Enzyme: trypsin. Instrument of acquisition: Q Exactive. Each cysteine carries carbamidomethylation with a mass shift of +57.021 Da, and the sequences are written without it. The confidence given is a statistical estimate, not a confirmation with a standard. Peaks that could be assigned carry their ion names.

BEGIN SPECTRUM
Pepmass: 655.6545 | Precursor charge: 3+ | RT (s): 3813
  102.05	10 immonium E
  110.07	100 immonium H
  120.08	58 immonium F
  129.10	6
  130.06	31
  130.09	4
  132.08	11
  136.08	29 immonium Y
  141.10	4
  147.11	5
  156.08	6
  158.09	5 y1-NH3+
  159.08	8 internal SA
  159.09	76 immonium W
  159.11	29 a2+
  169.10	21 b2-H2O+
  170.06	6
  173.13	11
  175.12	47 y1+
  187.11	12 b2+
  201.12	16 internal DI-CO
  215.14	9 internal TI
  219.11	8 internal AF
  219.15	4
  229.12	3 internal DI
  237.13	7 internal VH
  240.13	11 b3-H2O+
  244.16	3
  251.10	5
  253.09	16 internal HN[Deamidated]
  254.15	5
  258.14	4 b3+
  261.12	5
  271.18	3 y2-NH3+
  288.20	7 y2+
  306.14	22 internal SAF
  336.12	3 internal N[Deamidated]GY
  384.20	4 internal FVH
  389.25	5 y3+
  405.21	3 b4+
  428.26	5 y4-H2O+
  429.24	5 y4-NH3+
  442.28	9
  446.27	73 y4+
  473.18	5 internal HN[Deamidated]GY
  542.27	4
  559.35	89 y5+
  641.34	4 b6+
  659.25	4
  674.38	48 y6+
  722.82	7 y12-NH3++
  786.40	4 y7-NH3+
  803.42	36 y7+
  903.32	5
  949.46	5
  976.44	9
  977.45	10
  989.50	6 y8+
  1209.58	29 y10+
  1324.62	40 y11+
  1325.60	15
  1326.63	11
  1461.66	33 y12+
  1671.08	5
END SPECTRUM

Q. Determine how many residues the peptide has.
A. 17 residues in total.

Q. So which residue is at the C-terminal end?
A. That is arginine (R).

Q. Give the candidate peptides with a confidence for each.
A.
#1 VSAFVHN[Deamidated]GYWEDIGTIR (confidence 0.99)